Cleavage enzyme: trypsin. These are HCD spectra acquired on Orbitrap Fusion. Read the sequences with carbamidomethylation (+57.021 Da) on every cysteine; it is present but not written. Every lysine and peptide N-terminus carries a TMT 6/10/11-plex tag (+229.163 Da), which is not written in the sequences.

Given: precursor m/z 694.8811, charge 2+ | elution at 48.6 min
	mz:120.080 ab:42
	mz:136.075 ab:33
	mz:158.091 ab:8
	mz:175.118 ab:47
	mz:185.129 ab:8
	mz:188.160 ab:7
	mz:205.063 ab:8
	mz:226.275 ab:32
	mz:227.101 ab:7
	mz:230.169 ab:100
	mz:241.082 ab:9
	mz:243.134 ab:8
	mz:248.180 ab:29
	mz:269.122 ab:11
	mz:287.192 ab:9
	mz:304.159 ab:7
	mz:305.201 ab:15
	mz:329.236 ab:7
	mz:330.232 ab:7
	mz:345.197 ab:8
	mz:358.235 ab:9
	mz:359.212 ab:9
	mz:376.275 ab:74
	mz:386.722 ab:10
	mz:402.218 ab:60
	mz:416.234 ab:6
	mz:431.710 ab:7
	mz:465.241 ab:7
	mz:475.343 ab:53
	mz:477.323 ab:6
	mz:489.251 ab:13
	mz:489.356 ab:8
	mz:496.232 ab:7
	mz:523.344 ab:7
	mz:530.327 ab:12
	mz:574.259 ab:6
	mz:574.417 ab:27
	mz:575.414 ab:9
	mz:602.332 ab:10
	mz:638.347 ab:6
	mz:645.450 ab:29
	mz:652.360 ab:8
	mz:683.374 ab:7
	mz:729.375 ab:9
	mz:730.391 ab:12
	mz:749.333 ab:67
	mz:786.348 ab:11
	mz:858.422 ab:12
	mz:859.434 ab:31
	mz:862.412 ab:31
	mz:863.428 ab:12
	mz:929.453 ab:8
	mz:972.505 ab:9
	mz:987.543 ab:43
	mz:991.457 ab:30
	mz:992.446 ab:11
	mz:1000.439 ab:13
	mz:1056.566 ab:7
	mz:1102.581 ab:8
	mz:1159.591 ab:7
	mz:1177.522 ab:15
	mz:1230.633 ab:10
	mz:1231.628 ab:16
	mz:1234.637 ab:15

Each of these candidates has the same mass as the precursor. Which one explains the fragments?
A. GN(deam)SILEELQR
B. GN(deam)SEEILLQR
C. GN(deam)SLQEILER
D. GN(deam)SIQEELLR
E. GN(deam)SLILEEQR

C

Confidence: 99%
Marked peaks:
230.169: tag ion
402.218: b2
175.118: y1
987.543: y8
859.434: b6
489.251: b3
530.327: y4
730.391: b5
602.332: b4
287.192: b1
972.505: b7
158.091: y1-17
1102.581: y9
304.159: y2